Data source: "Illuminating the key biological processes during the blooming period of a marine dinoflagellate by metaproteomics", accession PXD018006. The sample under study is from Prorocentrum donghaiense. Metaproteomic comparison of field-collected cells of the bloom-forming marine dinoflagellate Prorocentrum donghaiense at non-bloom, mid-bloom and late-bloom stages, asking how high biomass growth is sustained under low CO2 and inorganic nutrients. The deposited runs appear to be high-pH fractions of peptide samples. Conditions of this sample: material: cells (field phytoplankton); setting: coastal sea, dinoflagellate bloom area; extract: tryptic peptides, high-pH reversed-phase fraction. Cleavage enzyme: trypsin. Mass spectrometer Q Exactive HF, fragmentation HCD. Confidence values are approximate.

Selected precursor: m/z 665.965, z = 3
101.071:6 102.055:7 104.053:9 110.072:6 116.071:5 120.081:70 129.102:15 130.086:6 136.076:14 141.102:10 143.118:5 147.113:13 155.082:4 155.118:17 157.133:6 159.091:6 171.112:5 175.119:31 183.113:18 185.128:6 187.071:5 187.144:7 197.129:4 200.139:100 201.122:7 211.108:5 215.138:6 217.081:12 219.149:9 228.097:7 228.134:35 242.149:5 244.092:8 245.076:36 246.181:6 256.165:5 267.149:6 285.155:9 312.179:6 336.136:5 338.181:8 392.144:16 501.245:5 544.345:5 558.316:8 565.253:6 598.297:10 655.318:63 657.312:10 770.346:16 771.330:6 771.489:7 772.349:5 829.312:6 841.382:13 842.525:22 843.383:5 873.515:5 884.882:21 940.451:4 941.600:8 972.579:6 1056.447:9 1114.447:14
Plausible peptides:
1. NIGFMLQDDVADGPYYR, carrying a sodium ion in place of a proton (+21.982 Da) at an undetermined site [90%]
Peak labels: 101.071 = immonium Q | 104.053 = immonium M | 120.081 = immonium F | 136.076 = immonium Y | 143.118 = int. IG-CO | 155.082 = int. GP | 171.112 = int. IG | 175.119 = y1 | 187.071 = int. AD | 200.139 = a2 | 211.108 = b2-NH3 | 228.134 = b2 | 242.149 = int. LQ | 244.092 = int. ADG | 285.155 = b3 | 336.136 = int. GFM | 338.181 = y2 | 501.245 = y3 | 598.297 = y4 | 655.318 = y5 | 770.346 = y6 | 841.382 = y7 | 884.882 = y15 2+ | 940.451 = y8 | 1056.447 = b9